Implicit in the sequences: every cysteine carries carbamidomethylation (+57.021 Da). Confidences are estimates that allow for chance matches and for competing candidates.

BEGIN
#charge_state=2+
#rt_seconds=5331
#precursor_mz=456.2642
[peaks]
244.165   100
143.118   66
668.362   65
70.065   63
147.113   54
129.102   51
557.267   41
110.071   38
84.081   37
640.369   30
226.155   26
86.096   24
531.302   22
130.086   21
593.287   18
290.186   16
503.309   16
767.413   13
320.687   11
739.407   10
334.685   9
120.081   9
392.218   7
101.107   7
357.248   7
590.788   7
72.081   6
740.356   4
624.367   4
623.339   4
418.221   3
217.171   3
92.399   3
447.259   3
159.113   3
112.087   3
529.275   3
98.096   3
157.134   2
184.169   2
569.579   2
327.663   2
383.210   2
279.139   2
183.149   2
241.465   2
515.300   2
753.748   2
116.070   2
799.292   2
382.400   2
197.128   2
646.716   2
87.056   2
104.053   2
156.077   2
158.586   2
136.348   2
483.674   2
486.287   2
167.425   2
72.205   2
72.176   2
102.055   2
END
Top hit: RFNLHPK (prob. 60%)
Precursor neutral mass: 910.514 Da
Assigned peaks:
  70.065 Imm-P
  84.081 Imm-K-NH3
  86.096 Imm-L/I
  87.056 Imm-N
  101.107 Imm-K
  110.071 Imm-H
  112.087 Imm-R-NH3
  120.081 Imm-F
  129.102 y1-H2O+
  130.086 y1-NH3+
  147.113 y1+
  226.155 y2-H2O+
  244.165 y2+
  334.685 b5++
  383.210 b6++
  418.221 b3+
  447.259 parent-H2O++
  503.309 a4+
  531.302 b4+
  640.369 a5+
  668.362 b5+

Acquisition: Digestion protease: trypsin.